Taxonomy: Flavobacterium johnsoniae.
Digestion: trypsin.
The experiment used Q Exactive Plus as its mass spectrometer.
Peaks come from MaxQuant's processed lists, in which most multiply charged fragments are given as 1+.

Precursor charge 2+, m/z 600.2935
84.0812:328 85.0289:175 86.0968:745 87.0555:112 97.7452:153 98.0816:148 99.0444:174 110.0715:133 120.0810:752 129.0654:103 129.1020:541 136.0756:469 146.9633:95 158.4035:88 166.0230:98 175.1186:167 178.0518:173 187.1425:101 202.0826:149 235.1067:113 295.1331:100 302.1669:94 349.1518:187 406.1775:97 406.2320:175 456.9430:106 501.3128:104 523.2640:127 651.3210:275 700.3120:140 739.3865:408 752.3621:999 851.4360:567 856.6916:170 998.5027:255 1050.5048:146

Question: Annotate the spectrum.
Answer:
ion	m/z
y1	175.1186
y5	651.3210
y6	752.3621
y7	851.4360
y8	998.5027
b2	202.0826
b3	349.1518
a1	87.0555
immonium F	120.0810

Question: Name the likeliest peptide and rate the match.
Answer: NSFVTTNFNR
Chance of being right: 0.99
Next best: nothing close

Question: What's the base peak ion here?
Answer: At m/z 752.3621 the ion is y6, which denotes the last 6 residues (TTNFNR), charge 1+.

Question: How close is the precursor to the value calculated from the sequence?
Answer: The calculated m/z is 600.2938, so the error is -0.5 ppm.

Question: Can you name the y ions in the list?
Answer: y1, y5, y6, y7 and y8.